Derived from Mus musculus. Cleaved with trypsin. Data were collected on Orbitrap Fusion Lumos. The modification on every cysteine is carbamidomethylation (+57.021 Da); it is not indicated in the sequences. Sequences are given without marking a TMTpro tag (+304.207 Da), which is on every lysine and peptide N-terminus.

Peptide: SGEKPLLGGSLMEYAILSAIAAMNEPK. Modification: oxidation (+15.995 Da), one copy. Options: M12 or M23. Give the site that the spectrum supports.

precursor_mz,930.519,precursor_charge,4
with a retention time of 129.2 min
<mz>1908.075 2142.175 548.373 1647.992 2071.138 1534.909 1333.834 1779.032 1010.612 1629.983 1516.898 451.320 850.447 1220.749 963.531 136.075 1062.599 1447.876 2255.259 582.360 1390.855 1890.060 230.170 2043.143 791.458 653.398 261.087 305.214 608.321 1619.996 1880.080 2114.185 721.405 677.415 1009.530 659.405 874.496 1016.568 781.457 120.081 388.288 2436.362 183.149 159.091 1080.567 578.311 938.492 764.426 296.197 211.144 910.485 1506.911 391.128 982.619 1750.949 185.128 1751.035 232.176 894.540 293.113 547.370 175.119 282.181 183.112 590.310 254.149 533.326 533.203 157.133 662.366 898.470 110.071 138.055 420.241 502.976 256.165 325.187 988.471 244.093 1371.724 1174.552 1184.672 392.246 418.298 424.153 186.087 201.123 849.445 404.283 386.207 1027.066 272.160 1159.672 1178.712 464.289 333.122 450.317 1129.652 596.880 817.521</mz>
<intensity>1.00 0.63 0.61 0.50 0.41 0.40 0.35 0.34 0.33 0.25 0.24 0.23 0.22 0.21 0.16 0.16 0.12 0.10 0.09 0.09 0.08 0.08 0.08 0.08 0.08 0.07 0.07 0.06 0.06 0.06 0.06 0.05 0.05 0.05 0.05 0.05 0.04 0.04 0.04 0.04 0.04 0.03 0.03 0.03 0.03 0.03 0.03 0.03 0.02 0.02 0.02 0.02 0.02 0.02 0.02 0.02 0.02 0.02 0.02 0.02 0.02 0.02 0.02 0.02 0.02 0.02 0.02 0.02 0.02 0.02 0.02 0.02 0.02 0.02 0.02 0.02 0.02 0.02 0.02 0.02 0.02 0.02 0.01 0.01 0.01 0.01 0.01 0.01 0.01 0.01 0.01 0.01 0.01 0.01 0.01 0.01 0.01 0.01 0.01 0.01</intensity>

The modification is assigned to M23: SGEKPLLGGSLMEYAILSAIAAM[Oxidation]NEPK. The signal assigned to b13 at 1908.075, b14 at 2071.138 and b15 at 2142.175 is compatible with M23 and not with M12.

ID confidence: 0.99
Marked peaks:
* 136.075 = imm Y
* 157.133 = int AI-CO
* 183.112 = int SL-H2O
* 183.149 = int PL-CO
* 185.128 = int AI
* 201.123 = int SL
* 211.144 = int PL
* 244.093 = int NE
* 254.149 = int LSA-H2O
* 256.165 = int AIA
* 272.160 = int LSA
* 293.113 = int EY
* 305.214 = intact tag
* 333.122 = int AM[Oxidation]N
* 391.128 = int M[Oxidation]NE
* 392.246 = b1
* 424.153 = int MEY
* 451.320 = y1
* 548.373 = y2
* 578.311 = b3
* 659.405 = y3-H2O
* 677.415 = y3
* 791.458 = y4
* 874.496 = y5-CH4SO
* 938.492 = y5
* 982.619 = a4
* 1009.530 = y6
* 1010.612 = b4
* 1016.568 = y7-CH4SO
* 1027.066 = b14-H2O(2+)
* 1080.567 = y7
* 1129.652 = y8-CH4SO
* 1184.672 = b17(2+)
* 1220.749 = b6
* 1333.834 = b7
* 1390.855 = b8
* 1447.876 = b9
* 1506.911 = a10
* 1516.898 = b10-H2O
* 1534.909 = b10
* 1619.996 = a11
* 1629.983 = b11-H2O
* 1647.992 = b11
* 1751.035 = a12
* 1779.032 = b12
* 1880.080 = a13
* 1890.060 = b13-H2O
* 1908.075 = b13
* 2043.143 = a14
* 2071.138 = b14
* 2114.185 = a15
* 2142.175 = b15
* 2255.259 = b16
Probable co-eluting peptide: DSTLELVPIATQNYEAWLGQEYLQAMK/4 at m/z 930.74, with y2 582.360, b3 608.321, y3 653.398, b4 721.405, y4 781.457, b5 850.447, y5 894.540, b6 963.531, b7 1062.599, y9 1371.724